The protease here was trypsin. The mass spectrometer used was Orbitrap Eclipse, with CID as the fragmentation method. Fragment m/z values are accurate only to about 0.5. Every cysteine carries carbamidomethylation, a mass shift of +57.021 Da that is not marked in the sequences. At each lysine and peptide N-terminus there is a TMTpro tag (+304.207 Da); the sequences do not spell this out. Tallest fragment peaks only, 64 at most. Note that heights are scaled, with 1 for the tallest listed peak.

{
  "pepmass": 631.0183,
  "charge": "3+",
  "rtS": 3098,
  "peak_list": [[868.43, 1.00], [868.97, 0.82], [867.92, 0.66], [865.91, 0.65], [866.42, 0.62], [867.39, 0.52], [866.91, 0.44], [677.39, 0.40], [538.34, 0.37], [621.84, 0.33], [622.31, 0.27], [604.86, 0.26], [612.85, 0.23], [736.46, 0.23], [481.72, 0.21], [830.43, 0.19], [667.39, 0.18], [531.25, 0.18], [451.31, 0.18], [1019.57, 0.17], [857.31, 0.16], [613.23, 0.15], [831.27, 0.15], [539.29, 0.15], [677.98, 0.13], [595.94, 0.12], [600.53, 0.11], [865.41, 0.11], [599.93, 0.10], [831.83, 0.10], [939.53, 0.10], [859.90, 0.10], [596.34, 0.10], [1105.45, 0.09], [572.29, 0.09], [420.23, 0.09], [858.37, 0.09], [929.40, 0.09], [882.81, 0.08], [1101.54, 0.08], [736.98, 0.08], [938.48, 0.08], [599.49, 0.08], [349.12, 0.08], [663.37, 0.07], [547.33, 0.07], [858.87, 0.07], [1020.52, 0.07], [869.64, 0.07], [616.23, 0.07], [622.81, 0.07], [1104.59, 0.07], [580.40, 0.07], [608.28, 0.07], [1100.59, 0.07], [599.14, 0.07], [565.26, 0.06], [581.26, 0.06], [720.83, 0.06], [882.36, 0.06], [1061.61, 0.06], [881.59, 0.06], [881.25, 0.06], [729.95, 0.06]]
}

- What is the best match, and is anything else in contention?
  DRTGVEVYESK (99%)

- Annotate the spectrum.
  420.23 b1 | 451.31 y1 | 481.72 b6++ | 531.25 b7++ | 538.34 y2 | 539.29 y2 13C | 608.28 y8++ | 612.85 b8++ | 667.39 y3 | 677.39 b3 or b9++ | 720.83 b10++ | 736.46 y10++ | 830.43 y4 | 929.40 y5 | 1061.61 b7

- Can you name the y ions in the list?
  y1, y2, y3, y4, y5, y8 and y10.

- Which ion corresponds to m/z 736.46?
  The peak at m/z 736.46 belongs to y10++, i.e. the last 10 residues (RTGVEVYESK), charge 2+.

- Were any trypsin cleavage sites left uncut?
  1 in total, after R2.

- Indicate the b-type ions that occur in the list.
  b1, b6, b7, b8 and b10.